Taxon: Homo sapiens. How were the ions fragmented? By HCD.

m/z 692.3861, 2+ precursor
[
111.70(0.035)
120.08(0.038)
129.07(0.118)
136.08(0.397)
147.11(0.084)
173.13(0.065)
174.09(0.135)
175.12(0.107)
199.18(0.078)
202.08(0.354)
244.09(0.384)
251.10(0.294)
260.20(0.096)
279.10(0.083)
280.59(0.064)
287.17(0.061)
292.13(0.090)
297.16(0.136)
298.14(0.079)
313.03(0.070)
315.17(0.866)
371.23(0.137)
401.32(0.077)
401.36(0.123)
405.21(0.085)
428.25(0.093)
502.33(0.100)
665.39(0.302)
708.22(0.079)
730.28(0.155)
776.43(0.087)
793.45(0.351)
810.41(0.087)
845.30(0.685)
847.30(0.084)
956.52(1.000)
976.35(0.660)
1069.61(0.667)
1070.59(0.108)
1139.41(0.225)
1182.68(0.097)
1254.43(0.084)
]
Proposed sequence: NSLLYQYLEIK
ID confidence: 0.99
Alternatives: none found
PTMs: none | Precursor error: +9.4 ppm | Share of listed intensity explained: 58% | Protein: Glomulin (GLMN, Q92990) | Protein positions: 349-359 | Observed mass: 1382.758 Da
Annotation: [(136.08, "Y immonium"), (147.11, "y1"), (174.09, "a2"), (202.08, "b2"), (260.20, "y2"), (287.17, "a3"), (292.13, "internal YQ"), (297.16, "b3-H2O"), (298.14, "b3-NH3"), (315.17, "b3"), (371.23, "y3-H2O"), (405.21, "internal LYQ"), (428.25, "b4"), (502.33, "y4"), (665.39, "y5"), (776.43, "y6-NH3"), (793.45, "y6"), (956.52, "y7"), (1069.61, "y8"), (1182.68, "y9")]